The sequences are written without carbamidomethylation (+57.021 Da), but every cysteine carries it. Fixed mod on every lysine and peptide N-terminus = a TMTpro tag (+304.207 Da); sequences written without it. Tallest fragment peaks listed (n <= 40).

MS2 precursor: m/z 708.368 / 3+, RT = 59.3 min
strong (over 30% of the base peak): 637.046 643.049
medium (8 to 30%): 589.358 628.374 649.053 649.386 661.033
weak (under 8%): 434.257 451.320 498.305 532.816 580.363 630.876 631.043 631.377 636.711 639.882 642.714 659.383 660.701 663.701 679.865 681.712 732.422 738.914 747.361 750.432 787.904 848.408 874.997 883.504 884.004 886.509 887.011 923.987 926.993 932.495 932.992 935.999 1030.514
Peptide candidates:
  EKES[+79.9663]ITS[+79.9663]EK, 98%
Calculated monoisotopic mass: 2122.0782 Da; Cleavages seen: 6 of 8; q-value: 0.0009; From protein: Spindle assembly abnormal protein 6, putative (PF3D7_0607600, C6KSS4); Taxon: Plasmodium falciparum; Stretches of unproven order: K2-E3, S4-I5
Peak identities: y1 (451.320) | y2 (580.363) | y3 (747.361) | y4 (848.408) | b1 (434.257) | b3++ (498.305) | y3-H3PO4 (649.386) | y4-H3PO4 (750.432) | y6-H3PO4 (1030.514) | b4-H3PO4++ (532.816) | b5-H3PO4++ (589.358) | b6-H3PO4++ (639.882) | b6-H2O++ (679.865) | b8-H3PO4++ (787.904)

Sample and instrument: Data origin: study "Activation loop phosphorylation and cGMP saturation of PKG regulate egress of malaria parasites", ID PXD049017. Species: Plasmodium falciparum 3D7. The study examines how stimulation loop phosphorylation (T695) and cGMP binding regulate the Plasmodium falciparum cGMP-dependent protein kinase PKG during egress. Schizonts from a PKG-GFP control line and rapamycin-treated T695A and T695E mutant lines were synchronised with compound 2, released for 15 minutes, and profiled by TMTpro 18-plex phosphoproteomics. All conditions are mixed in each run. Recorded for this sample: strain: 3D7; material: schizonts; treatment: compound 2 for 2 h then washout for 15 min; extract: phosphopeptides (SMOAC TiO2 and Fe-NTA), high pH reversed-phase fraction; tmt mix: PKG-GFP control, pkg T695A and pkg T695E lines (rapamycin treated), 3 biological x 2 technical replicates; fraction: 4. The enzyme used for digestion was trypsin. MS/MS on Orbitrap Eclipse, fragmentation by CID.